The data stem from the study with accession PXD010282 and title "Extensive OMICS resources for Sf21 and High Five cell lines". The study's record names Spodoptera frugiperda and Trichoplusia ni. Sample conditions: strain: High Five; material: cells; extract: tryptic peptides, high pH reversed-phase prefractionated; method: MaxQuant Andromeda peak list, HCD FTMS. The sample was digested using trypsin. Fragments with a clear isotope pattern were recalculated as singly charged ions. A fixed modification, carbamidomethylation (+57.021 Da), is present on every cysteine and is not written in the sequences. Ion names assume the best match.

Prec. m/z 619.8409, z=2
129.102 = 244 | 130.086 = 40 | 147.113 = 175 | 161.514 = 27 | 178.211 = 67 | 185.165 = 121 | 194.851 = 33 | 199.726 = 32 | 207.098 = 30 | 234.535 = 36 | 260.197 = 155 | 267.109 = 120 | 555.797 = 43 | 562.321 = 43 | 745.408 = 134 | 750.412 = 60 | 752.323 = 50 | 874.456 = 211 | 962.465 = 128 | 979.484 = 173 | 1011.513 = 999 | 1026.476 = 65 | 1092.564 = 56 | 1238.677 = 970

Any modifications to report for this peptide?
No reportable modification.

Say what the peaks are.
  147.113 y1
  260.197 y2
  745.408 y6
  874.456 y7
  1011.513 y8
  555.797 y9(2+)
  979.484 b8
  1092.564 b9
  129.102 y1-H2O
  130.086 y1-NH3
  962.465 b8-NH3
  1238.677 precursor
  267.109 internal HE

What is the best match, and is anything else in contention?
1. KVHELENELK, high, 99%

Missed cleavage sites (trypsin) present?
Cleavage did not occur after K1; the total is 1.

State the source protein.
Golgin subfamily A member 2 (LOC113501252, A0A7E5WBU3, Trichoplusia ni), residues 140 to 149.